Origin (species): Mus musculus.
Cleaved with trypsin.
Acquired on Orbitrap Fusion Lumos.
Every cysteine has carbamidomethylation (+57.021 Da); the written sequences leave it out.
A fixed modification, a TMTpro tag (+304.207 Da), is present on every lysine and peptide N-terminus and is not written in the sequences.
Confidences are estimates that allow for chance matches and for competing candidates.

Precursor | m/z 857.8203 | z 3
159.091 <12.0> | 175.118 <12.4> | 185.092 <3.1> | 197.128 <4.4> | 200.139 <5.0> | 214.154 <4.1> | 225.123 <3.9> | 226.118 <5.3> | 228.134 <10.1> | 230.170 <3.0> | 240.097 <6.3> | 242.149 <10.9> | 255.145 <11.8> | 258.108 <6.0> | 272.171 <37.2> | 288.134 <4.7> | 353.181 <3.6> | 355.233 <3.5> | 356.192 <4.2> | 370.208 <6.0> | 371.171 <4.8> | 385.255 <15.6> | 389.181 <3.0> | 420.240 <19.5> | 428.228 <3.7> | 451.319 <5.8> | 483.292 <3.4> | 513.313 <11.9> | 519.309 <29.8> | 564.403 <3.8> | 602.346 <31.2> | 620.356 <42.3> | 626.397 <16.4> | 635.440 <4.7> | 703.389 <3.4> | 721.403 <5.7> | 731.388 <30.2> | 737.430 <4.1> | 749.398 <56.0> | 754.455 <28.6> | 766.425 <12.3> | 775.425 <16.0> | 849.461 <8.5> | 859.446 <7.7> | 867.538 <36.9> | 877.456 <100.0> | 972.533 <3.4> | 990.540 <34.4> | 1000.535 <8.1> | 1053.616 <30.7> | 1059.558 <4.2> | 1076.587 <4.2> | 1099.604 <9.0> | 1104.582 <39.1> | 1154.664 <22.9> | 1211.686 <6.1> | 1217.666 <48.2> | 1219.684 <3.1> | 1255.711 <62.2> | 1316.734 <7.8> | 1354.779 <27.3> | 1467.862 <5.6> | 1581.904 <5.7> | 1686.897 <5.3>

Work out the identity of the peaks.
mz,ion
175.118,y1 +R
272.171,y2 +P
385.255,y3 +I
513.313,y4 +Q
626.397,y5 +L
754.455,y6 +Q
867.538,y7 +L
1053.616,y8 +W
1154.664,y9 +T
1255.711,y10 +T
1354.779,y11 +V
1467.862,y12 +L
1581.904,y13 +N
420.240,b1 +D
519.309,b2 +V
620.356,b3 +T
749.398,b4 +E
877.456,b5 +Q
990.540,b6 +L
1104.582,b7 +N
1217.666,b8 +L
1316.734,b9 +V
255.145,y2-NH3
737.430,y6-NH3
602.346,b3-H2O
731.388,b4-H2O
859.446,b5-H2O
972.533,b6-H2O
1686.897,b12-H2O
721.403,a4
849.461,a5
1076.587,a7
200.139,internal-LN-CO
214.154,internal-QL-CO
228.134,internal-LN
240.097,internal-EQ-H2O
242.149,internal-QL
258.108,internal-EQ
288.134,internal-TW
355.233,internal-LQL
356.192,internal-QLN
370.208,internal-QLQ
371.171,internal-TTW-H2O
389.181,internal-TTW
428.228,internal-WLQ
483.292,internal-LQLQ
159.091,Imm-W

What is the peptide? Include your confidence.
1) DVTEQLNLVTTWLQLQIPR | 0.99
Probably co-isolated: INQDPQVMLAPLISIALK [z=3] - y1 451.319, y2 564.403, y3 635.440, b4 775.425, b6 1000.535, b7 1099.604